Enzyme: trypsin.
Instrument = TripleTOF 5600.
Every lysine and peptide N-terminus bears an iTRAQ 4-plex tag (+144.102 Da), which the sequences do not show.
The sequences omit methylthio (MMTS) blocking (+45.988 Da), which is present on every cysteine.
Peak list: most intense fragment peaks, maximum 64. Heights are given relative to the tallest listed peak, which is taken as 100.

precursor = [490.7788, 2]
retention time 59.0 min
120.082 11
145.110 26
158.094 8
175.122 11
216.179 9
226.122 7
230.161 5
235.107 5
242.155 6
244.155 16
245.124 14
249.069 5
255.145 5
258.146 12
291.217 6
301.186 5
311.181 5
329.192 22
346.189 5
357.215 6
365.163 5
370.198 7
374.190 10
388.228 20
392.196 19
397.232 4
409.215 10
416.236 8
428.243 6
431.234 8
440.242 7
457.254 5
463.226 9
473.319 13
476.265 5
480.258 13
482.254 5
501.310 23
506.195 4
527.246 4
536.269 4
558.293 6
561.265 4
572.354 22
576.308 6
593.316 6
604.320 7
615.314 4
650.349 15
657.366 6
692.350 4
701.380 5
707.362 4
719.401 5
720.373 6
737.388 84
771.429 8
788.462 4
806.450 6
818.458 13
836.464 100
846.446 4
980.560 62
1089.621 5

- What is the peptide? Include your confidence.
  VSGIAFSR 99%

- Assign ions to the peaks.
  - imm F, 120.082
- whole tag, 145.110
- y1-NH3, 158.094
- a1, 216.179
- y2-NH3, 245.124
- b3, 388.228
- y3-NH3, 392.196
- y3, 409.215
- y4-NH3, 463.226
- a4, 473.319
- y4, 480.258
- b4, 501.310
- b5, 572.354
- y5-NH3, 576.308
- y6, 650.349
- y7-NH3, 720.373
- y7, 737.388
- b7, 806.450
- parent, 980.560